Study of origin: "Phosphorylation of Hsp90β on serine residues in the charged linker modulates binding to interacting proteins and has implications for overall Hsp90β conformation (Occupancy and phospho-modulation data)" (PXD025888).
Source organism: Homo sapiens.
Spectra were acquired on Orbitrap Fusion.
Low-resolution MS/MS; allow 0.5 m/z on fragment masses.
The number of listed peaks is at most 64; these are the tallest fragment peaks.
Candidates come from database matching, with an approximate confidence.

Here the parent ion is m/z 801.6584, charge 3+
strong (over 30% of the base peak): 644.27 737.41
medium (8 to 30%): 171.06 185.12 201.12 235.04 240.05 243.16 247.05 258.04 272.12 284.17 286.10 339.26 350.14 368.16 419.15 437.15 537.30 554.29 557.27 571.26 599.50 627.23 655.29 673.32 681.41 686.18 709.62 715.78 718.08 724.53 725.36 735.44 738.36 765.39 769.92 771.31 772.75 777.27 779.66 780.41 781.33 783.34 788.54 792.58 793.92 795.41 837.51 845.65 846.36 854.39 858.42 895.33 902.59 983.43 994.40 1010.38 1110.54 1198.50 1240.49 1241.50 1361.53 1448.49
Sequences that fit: {"SM(ox)DSYLNQSYGMDNHSGGGGGSR(+10)": "confident"}
Mods: oxidation on M2 and a heavy SILAC label on R23
Formula: C88[13C]6H141N27[15N]4O39S2
Monoisotopic mass: 2401.9527 Da
Mass error: +0.3 ppm
From protein: DBIRD complex subunit ZNF326 (ZNF326, Q5BKZ1)
Position in protein: 48-70
Observed mass: 2401.953 Da
Order taken from the database: S1-M2, L6-Q8
Peak identities: 185.12 -> y1, 235.04 -> b2, 272.12 -> y2, 350.14 -> b3, 368.16 -> y4-H2O, 419.15 -> b4-H2O, 437.15 -> b4, 557.27 -> y7, 571.26 -> y12++, 627.23 -> y8-NH3, 644.27 -> y8, 681.41 -> y14++, 715.78 -> y15-H2O++, 781.33 -> y9, 895.33 -> y10, 902.59 -> y18++, 1010.38 -> y11, 1198.50 -> y13, 1361.53 -> y14, 1448.49 -> y15